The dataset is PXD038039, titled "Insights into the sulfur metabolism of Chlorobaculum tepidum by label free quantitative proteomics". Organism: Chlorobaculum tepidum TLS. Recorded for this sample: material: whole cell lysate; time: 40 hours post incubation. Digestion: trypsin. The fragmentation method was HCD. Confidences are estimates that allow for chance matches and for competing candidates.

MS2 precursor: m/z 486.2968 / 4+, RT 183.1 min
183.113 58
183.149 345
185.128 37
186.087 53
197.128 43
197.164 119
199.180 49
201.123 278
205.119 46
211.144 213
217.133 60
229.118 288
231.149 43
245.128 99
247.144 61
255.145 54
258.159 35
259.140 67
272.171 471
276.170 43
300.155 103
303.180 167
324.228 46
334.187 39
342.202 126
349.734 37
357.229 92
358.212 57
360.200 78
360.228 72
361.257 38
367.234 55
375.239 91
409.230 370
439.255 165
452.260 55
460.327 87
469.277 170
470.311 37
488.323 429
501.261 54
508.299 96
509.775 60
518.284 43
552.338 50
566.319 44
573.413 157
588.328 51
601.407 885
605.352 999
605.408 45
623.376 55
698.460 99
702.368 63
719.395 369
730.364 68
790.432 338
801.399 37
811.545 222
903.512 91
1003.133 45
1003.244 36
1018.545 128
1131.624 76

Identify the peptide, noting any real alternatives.
1. KFVLIPLLDLANPVHPR: 99%

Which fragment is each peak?
183.15 = int. IP-CO; 185.13 = int. LA; 186.09 = int. AN; 197.13 = int. PV; 201.12 = int. LD-CO; 205.12 = y_3^2; 211.14 = int. IP; 229.12 = int. LD; 247.14 = int. FV; 255.15 = y_2-NH3; 258.16 = b_2-H2O; 272.17 = y_2; 276.17 = b_2; 300.16 = int. DLA; 303.18 = y_5^2; 324.23 = int. LIP; 334.19 = int. PVH; 342.20 = int. LLD; 349.73 = b_6^2; 357.23 = b_3-H2O; 358.21 = b_3-NH3; 360.20 = y_6^2; 360.23 = int. FVL; 375.24 = b_3; 409.23 = y_3; 439.26 = int. PLLD; 452.26 = y_8^2; 460.33 = a_4; 470.31 = b_4-H2O; 488.32 = b_4; 501.26 = y_9-NH3^2; 508.30 = y_4; 509.78 = y_9^2; 552.34 = int. PLLDL; 566.32 = y_10^2; 573.41 = a_5; 588.33 = y_5-NH3; 601.41 = b_5; 605.35 = y_5; 623.38 = int. PLLDLA; 698.46 = b_6; 702.37 = y_6-NH3; 719.40 = y_6; 790.43 = y_7; 811.55 = b_7; 903.51 = y_8; 1018.55 = y_9; 1131.62 = y_10